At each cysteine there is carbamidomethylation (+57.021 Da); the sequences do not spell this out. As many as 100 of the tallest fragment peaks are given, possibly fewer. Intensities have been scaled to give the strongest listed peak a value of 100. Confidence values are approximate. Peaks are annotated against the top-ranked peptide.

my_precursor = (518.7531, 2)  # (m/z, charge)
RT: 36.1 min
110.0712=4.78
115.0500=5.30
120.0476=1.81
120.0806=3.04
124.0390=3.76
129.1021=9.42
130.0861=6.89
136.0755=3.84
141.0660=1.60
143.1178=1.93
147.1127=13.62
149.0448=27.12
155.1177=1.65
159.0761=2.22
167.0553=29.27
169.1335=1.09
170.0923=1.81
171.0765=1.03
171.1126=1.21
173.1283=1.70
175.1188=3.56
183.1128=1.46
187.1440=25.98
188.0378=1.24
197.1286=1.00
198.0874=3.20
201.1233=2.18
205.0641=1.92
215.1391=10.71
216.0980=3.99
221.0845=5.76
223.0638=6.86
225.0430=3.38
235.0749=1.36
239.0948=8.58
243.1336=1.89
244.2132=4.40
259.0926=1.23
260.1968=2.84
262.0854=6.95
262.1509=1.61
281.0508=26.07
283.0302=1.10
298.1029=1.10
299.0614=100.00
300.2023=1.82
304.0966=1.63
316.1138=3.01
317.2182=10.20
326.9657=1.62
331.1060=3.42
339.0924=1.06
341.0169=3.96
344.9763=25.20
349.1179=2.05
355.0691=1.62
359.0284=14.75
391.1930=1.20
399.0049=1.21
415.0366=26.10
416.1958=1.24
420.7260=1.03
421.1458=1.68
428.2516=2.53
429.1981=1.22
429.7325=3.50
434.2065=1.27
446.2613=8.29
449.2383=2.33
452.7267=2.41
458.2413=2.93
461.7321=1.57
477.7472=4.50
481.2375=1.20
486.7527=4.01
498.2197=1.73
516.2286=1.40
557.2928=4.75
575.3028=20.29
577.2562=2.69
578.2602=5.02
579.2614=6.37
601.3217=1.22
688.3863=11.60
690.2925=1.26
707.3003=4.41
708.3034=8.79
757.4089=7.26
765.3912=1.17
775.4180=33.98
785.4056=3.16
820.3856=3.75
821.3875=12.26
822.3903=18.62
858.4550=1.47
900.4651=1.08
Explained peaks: y1 at 147.1127, y2 at 260.1968, y3 at 317.2182, y4 at 446.2613, y5 at 575.3028, y6 at 688.3863, y7 at 775.4180, y8++ at 461.7321, b2 at 115.0500, b3 at 262.0854, b4 at 349.1179, y1-H2O at 129.1021, y1-NH3 at 130.0861, y4-H2O at 428.2516, y5-H2O at 557.2928, y7-H2O at 757.4089, y8-CH4SO at 858.4550, y8-CH4SO++ at 429.7325, y8-H2O++ at 452.7267, y9-H2O++ at 481.2375, b3-CH4SO at 198.0874, b4-H2O at 331.1060, precursor-CH4SO++ at 486.7527, internal EEG-H2O at 298.1029, internal EEG at 316.1138, internal IEEG at 429.1981
Peptide: GGM(+15.99)SIEEGLK
P(correct): 99%
Other possibilities: -
Calculated mass: 1035.4907 Da; Species: Entamoeba histolytica; Neutral mass: 1035.492 Da; Residues whose order the peaks leave open: none

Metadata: The analysed material came from Entamoeba histolytica HM-1:IMSS. Experimental condition: strain: HM-1:IMSS; material: trophozoites; genotype: HA-EhRacM overexpression; treatment: DSP crosslinking; medium: BIS medium; extract: anti-HA co-immunoprecipitation eluate. The peptides come from proteins digested with trypsin. MS instrument: Orbitrap Fusion Lumos.